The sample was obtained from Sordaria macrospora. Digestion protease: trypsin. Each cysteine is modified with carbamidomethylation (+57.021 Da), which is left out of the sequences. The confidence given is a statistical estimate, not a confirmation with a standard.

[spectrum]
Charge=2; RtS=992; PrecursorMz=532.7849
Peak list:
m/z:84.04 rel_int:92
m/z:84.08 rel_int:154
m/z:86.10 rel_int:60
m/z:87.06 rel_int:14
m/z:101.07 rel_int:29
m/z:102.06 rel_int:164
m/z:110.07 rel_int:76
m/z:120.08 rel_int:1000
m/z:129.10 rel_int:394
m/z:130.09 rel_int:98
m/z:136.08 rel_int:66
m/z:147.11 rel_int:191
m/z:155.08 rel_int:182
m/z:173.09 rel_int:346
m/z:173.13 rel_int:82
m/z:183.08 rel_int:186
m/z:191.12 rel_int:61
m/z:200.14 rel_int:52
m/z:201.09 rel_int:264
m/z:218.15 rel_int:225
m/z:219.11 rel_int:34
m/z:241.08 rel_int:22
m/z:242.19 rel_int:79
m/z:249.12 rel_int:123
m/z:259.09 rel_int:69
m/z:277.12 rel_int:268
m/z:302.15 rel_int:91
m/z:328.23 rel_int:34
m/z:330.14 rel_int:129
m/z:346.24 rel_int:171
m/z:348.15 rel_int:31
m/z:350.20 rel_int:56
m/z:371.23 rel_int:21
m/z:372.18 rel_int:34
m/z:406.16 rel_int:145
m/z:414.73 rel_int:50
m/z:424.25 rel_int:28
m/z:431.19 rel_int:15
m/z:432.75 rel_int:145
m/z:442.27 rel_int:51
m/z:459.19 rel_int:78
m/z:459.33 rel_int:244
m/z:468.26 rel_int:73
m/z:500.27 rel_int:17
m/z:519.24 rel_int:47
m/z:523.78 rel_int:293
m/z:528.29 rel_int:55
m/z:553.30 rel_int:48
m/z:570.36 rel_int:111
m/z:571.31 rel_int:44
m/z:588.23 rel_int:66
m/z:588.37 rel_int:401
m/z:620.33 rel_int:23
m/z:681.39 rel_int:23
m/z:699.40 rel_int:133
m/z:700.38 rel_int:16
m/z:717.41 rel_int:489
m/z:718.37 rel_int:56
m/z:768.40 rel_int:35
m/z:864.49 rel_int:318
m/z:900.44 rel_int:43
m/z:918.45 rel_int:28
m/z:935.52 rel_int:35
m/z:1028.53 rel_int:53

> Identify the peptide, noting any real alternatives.
1) EAFEELKAK (prob. 99%)

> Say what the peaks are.
y1 147.11 | y2 218.15 | y3 346.24 | y4 459.33 | y5 588.37 | y6 717.41 | y7^2 432.75 | y8 935.52 | y8^2 468.26 | b2 201.09 | b3 348.15 | b8 918.45 | y1-H2O 129.10 | y1-NH3 130.09 | y2-H2O 200.14 | y3-H2O 328.23 | y5-H2O 570.36 | y6-H2O 699.40 | y6-H2O^2 350.20 | b2-H2O 183.08 | b3-H2O 330.14 | b4-H2O 459.19 | b5-H2O 588.23 | b8-H2O 900.44 | a1 102.06 | a2 173.09 | precursor-H2O^2 523.78 | int AF-CO 191.12 | int AF 219.11 | int EE-H2O 241.08 | int LK 242.19 | int FE-CO 249.12 | int EE 259.09 | int FE 277.12 | int ELK 371.23 | int EEL 372.18 | int FEE 406.16 | int ELKA 442.27 | int EELK 500.27 | int FEEL 519.24 | imm E-H2O 84.04 | imm K-NH3 84.08 | imm L/I 86.10 | imm F 120.08

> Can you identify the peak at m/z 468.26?
The ion observed at m/z 468.26 is y8^2. It represents the last 8 residues (AFEELKAK), charge 2+.

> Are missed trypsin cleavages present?
1; cleavage was missed after K7.

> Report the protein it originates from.
guanylate kinase (SMACR_01050, A0A8S8ZW15), residues 83 to 91.